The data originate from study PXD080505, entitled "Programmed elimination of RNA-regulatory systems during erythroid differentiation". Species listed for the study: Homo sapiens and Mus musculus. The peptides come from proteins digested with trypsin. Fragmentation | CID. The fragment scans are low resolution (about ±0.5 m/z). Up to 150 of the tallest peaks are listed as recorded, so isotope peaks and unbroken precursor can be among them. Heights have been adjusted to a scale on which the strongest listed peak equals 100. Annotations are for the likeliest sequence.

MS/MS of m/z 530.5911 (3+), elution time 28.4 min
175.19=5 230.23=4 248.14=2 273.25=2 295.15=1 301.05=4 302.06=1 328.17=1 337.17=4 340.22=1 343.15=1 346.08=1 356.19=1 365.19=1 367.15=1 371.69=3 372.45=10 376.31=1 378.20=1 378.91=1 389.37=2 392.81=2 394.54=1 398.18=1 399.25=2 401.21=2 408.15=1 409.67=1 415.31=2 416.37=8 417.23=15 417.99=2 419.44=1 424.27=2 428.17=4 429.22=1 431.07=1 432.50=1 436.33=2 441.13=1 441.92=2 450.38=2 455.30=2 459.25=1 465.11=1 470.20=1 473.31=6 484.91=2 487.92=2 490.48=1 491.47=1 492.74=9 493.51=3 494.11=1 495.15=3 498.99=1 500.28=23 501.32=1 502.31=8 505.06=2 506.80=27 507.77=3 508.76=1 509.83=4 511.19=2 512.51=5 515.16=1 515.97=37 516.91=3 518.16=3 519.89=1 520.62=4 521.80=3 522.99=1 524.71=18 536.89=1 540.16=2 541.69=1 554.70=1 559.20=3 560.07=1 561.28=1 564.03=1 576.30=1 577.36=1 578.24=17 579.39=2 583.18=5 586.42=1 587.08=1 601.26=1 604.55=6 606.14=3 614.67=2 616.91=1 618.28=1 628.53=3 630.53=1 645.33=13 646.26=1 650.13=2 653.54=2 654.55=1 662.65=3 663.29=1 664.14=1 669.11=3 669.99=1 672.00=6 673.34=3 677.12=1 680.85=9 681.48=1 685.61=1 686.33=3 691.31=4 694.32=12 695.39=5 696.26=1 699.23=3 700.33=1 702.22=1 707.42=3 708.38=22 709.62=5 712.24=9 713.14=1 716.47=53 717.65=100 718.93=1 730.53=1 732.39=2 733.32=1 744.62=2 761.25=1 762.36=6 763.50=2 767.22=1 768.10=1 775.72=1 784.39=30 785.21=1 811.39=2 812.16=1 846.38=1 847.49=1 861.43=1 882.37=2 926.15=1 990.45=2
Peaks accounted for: 175.19 is y1 | 372.45 is b2 or b6-H2O(2+) | 450.38 is y8(2+) | 473.31 is b3 | 506.80 is b8(2+) | 524.71 is precursor-H2O(3+) | 559.20 is y10(2+) | 578.24 is y5 | 579.39 is y5+i | 645.33 is y12(2+) | 673.34 is b5-H2O | 691.31 is b5 | 708.38 is b12(2+) | 712.24 is y6-NH3 | 713.14 is y6-NH3+i | 762.36 is b6 | 763.50 is b6+i
Candidates:
#1 [TMT6plex]-AATMSAVEAATC[Carbamidomethyl]R and a sodium ion in place of a proton (+21.982 Da), position not fixed by the fragments (confidence 90%)